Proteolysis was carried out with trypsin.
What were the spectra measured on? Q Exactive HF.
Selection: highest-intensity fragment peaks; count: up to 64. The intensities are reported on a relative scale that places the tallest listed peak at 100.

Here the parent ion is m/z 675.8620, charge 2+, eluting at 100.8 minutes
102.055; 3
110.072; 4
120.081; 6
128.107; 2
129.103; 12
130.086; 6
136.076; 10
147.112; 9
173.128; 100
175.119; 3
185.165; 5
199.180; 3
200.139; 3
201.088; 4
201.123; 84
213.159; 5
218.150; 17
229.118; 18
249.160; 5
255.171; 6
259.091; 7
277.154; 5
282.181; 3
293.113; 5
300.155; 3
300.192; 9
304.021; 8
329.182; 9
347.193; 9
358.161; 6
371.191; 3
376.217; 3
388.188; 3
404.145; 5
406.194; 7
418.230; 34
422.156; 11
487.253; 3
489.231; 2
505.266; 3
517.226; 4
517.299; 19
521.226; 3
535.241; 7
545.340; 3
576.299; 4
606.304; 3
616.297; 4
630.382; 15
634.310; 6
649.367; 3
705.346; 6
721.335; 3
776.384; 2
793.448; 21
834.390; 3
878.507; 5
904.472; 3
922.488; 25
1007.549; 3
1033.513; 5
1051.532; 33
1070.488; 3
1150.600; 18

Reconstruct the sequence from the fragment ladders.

Charge 2+ and m/z 675.8620 put the neutral mass of the precursor at 1349.709 Da.

y ions in order from the C-terminus, measured from water plus a proton (19.018):
y1 147.112: +128.094 = K
y2 218.150: +71.038 = A
y3 347.193: +129.043 = E
y4 418.230: +71.037 = A
y5 517.299: +99.069 = V
y6 630.382: +113.083 = L/I
y7 793.448: +163.066 = Y
y8 922.488: +129.040 = E
y9 1051.532: +129.044 = E
y10 1150.600: +99.068 = V
MH+ minus the last y ion: 200.12 = a gap that could be L/I + S, or T + V

Reading the b ions from the N-terminus, with a proton (1.007) as the start:
b2 201.123: +200.116 = a gap that could be L/I + S, or T + V
b3 300.192: +99.069 = V
b 721.335: +421.143 = a gap of unknown composition

Reading, N- to C-terminus: (200.116 Da)VEEYLVAEAK (unresolved stretches are given as masses). L is written for L/I.

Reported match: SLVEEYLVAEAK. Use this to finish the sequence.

Gap 200.116 -> SL (200.116)
Its calculated mass is 1349.708 Da, and the precursor gives 1349.709.

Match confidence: 99%
Labelled peaks: Imm-E (102.055) | y1-18 (129.103) | y1-17 (130.086) | Imm-Y (136.076) | y1 (147.112) | a2 (173.128) | LV-28 internal (185.165) | y2-18 (200.139) | AE internal (201.088) | b2 (201.123) | LV internal (213.159) | y2 (218.150) | VE internal (229.118) | YL-28 internal (249.160) | EE internal (259.091) | YL internal (277.154) | b3-18 (282.181) | EY internal (293.113) | VAE internal (300.155) | b3 (300.192) | y3-18 (329.182) | y3 (347.193) | VEE internal (358.161) | VAEA internal (371.191) | EEY-18 internal (404.145) | y4 (418.230) | EEY internal (422.156) | EYLV internal (505.266) | y5 (517.299) | VEEY internal (521.226) | EEYL internal (535.241) | y6 (630.382) | b6 (721.335) | y7 (793.448) | y8-18 (904.472) | y8 (922.488) | y9-18 (1033.513) | y9 (1051.532) | y10 (1150.600)